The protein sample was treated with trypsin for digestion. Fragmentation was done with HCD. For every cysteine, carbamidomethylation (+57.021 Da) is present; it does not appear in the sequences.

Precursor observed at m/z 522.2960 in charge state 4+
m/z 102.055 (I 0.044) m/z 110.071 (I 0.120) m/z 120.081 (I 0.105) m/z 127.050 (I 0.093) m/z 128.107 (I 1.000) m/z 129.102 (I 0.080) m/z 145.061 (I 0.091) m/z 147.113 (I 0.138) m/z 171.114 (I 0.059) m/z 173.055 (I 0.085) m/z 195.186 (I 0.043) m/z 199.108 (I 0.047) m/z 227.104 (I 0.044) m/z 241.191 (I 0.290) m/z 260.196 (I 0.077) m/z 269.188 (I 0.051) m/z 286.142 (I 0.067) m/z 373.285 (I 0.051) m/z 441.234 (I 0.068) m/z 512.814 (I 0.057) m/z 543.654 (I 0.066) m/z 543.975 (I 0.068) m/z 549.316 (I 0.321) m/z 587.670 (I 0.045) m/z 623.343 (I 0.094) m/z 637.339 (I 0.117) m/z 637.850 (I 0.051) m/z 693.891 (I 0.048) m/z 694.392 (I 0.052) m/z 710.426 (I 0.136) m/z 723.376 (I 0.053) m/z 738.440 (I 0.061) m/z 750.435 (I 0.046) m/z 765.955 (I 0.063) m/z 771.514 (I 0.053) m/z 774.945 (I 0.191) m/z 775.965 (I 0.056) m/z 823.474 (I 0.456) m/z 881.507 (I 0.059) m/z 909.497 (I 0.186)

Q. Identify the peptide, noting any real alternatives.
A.
1. (+42.01)-ILGDPEALRDLLNNHILK [0.99]

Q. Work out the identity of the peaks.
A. 147.113 [y(1)], 260.196 [y(2)], 373.285 [y(3)], 710.426 [y(12)^2], 774.945 [y(13)^2], 823.474 [y(14)^2], 549.316 [y(14)^3], 587.670 [y(15)^3], 909.497 [y(16)^2], 269.188 [b(2)], 441.234 [b(4)], 129.102 [y(1)-H2O], 765.955 [y(13)-H2O^2], 723.376 [b(13)-NH3^2], 128.107 [a(1)], 241.191 [a(2)], 145.061 [internal GD-CO], 171.114 [internal LG], 173.055 [internal GD], 199.108 [internal PE-CO], 227.104 [internal PE], 286.142 [internal LGD], 102.055 [E immonium], 110.071 [H immonium]